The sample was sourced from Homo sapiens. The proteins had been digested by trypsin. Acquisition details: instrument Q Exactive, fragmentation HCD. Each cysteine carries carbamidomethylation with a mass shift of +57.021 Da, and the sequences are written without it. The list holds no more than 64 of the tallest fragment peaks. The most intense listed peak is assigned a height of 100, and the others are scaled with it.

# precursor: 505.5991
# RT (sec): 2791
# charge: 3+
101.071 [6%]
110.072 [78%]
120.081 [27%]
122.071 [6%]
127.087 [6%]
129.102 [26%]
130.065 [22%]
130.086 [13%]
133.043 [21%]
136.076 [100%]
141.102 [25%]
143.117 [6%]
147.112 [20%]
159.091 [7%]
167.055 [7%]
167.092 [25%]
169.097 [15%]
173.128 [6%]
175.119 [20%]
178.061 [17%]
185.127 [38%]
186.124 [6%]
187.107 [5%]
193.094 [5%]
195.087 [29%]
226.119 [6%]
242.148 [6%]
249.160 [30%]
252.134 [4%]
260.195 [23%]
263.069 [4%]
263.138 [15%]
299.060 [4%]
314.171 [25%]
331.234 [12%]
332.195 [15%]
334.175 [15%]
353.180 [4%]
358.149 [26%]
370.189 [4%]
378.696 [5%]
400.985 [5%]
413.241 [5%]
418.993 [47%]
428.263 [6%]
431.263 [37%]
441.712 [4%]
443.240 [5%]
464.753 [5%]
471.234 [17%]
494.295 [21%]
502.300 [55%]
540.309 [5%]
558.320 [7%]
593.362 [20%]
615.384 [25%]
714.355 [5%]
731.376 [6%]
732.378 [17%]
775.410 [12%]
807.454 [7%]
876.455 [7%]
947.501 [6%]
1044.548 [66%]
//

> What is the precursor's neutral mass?
1513.775 Da. Working: subtract the proton mass 1.00728 from the m/z, then multiply by 3.

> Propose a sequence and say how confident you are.
LYGHPATCLAVFR(+10)
Match probability: 99%

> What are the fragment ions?
136.076 [imm Y], 110.072 [imm H], 1044.548 [y9], 502.300 [y4], 185.127 [y1], 431.263 [y3], 249.160 [a2], 195.087 [internal GH], 120.081 [imm F], 358.149 [internal YGH], 615.384 [y5], 141.102 [internal PA-CO], 167.092 [internal GH-CO], 133.043 [imm C(cam)], 471.234 [b4], 169.097 [internal PA], 332.195 [y2], 334.175 [b3], 775.410 [y6], 876.455 [y7], 947.501 [y8], 443.240 [a4]

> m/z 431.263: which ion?
Peak at m/z 431.263, assigned y3: the last 3 residues (VFR), charge 1+.

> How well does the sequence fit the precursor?
The mass error is +1.0 ppm, as the calculated m/z is 505.5986.